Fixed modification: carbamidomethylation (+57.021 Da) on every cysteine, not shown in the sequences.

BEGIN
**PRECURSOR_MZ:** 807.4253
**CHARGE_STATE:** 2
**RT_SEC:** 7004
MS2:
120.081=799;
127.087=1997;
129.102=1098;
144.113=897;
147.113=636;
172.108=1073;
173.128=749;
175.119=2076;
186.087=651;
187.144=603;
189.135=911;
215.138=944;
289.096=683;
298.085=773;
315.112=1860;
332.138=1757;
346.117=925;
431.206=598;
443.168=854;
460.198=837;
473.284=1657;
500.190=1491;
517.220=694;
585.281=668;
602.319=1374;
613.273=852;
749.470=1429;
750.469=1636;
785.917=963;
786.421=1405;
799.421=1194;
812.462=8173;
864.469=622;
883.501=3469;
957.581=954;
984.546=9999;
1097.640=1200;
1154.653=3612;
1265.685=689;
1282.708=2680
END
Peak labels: 175.119 = y1 +R; 473.284 = y4 +AQV; 602.319 = y5 +E; 812.462 = y7 +PI; 883.501 = y8 +A; 984.546 = y9 +T; 1097.640 = y10 +I; 1154.653 = y11 +G; 1282.708 = y12 +Q; 172.108 = b1 +[+43.0058]-K; 332.138 = b2 +C; 460.198 = b3 +Q; 517.220 = b4 +G; 1265.685 = y12-NH3; 315.112 = b2-NH3; 443.168 = b3-NH3; 500.190 = b4-NH3; 613.273 = b5-NH3; 144.113 = a1; 186.087 = internal-QG; 187.144 = internal-IT-CO; 215.138 = internal-IT; 289.096 = internal-CQ; 346.117 = internal-CQG
Ranking:
1) [+43.0058]-KCQGITAPIEAQVR: 99%
Mods: carbamylation on the N-terminus
Elemental formula: C67H116N22O22S
Monoisotopic mass: 1612.8355 Da
Intensity explained: 75%
Taxon: Homo sapiens
Precursor neutral mass: 1612.836 Da
Order not fixed by the main ion series: P8-I9, A11-V13

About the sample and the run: Sample from Homo sapiens. The peptides result from digestion with trypsin. Peptide fragmentation: HCD.